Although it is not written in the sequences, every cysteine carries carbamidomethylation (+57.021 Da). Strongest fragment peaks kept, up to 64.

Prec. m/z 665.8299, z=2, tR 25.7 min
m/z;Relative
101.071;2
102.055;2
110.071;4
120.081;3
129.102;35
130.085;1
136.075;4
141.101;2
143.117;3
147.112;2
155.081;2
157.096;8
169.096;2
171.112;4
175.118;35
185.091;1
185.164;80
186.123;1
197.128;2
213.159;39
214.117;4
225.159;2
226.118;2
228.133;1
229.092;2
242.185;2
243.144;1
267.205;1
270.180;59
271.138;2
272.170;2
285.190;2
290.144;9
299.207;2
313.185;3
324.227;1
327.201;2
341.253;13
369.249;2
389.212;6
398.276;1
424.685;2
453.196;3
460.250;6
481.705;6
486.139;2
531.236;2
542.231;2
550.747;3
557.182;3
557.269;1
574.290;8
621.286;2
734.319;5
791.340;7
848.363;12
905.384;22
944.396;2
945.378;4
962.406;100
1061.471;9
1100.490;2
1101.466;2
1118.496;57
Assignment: VLGVGGGGCNAVDR (70%); alternatively VIGVGGGGCNAVDR (30%)
Neutral mass: 1329.645 Da
Identified fragments for the leading candidate:
129.102	internal GV-CO
143.117	internal LG-CO
157.096	internal GV
171.112	internal LG
175.118	y1
185.164	a2
213.159	b2
214.117	internal GVG
229.092	internal GGGG
242.185	a3
270.180	b3
271.138	internal GVGG
290.144	y2
327.201	internal LGVG
341.253	a4
369.249	b4
389.212	y3
424.685	y8^2+
453.196	y9^2+
460.250	y4
481.705	y10^2+
531.236	y11^2+
550.747	y12-H2O^2+
557.269	y5-NH3
574.290	y5
734.319	y6
791.340	y7
848.363	y8
905.384	y9
944.396	y10-H2O
945.378	y10-NH3
962.406	y10
1061.471	y11
1100.490	y12-H2O
1101.466	y12-NH3
1118.496	y12

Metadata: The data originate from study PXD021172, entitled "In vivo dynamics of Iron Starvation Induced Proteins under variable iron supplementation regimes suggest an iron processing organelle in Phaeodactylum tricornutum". Sampled organism(s): Phaeodactylum tricornutum. The sample: material: cells. The digesting enzyme was trypsin. The mass spectrometer used for acquisition was Q Exactive Plus.